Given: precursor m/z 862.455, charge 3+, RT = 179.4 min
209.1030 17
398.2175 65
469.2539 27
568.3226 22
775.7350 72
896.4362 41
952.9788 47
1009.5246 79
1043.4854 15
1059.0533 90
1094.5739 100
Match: IFHAVLLSNVEQMGVTTDDIARR (prob. 0.60)
Neutral mass: 2584.343 Da
Marked peaks:
  209.10 internal-HA
  398.22 b_3
  469.25 b_4
  568.32 b_5
  775.74 y_21(3+)
  896.44 y_16(2+)
  952.98 y_17(2+)
  1009.52 y_18(2+)
  1059.05 y_19(2+)
  1094.57 y_20(2+)

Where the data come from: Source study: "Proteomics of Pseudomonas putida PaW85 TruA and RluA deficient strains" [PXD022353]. The sample originates from Pseudomonas putida KT2440. Conditions of this sample: strain: PaW85 (KT2440 isogenic); material: whole cells; genotype: truA deletion; medium: M9 glucose + casamino acids; time: mid-log phase. Protease: trypsin. The instrument used was LTQ Orbitrap XL.